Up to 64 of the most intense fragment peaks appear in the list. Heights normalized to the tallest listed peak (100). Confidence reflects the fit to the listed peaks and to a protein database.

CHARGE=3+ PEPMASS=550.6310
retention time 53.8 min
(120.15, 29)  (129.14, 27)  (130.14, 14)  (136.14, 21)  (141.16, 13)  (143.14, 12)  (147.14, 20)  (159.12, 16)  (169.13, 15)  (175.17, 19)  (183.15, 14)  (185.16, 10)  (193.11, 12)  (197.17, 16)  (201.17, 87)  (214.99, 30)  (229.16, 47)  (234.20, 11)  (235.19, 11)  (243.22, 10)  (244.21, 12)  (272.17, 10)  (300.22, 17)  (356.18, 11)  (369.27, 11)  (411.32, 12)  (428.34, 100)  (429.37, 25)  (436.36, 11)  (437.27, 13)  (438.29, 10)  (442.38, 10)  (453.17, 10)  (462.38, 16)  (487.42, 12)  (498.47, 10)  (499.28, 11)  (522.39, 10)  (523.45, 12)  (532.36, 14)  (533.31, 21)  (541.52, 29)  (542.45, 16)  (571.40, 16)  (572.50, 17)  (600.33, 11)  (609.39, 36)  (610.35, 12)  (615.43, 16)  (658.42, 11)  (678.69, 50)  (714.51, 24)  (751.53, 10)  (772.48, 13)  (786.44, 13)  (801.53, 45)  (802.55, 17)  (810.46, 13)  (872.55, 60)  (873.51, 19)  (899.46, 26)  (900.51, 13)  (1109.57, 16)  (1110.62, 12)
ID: IWPHSDYPLIPVGR
Est. probability: 0.90
Elemental formula: C79H116N20O19
Precursor error: -0.8 ppm
Matched intensity: 25%
Bond coverage: 5 of 13
Protein match: Catalase (A0A913WTG8)
Position in protein: 300-313
Precursor neutral mass: 1648.871 Da
Residues whose order the peaks leave open: I1-W2, P3-Y7, P8-L9, P11-G13
Annotated peaks: 175.17: y1 +R; 428.34: y4 +PVG; 541.52: y5 +I; 751.53: y7 +PL; 300.22: b2 +IW; 899.46: b7; 1109.57: b9 +PL; 411.32: y4-17; 272.17: a2; 136.14: imm(Y); 159.12: imm(W); 429.37: y4 iso1; 900.51: b7 iso1; 1110.62: b9 iso1

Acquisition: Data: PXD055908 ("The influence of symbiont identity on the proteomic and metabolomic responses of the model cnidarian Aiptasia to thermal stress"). In terms of species, the sample is from Exaiptasia diaphana. Sample conditions: material: host tissue fraction (symbionts removed). The proteins underwent trypsin digestion. Tandem mass spectra were obtained on Orbitrap Fusion Lumos by means of HCD fragmentation. The fragment scans are low resolution (about ±0.5 m/z).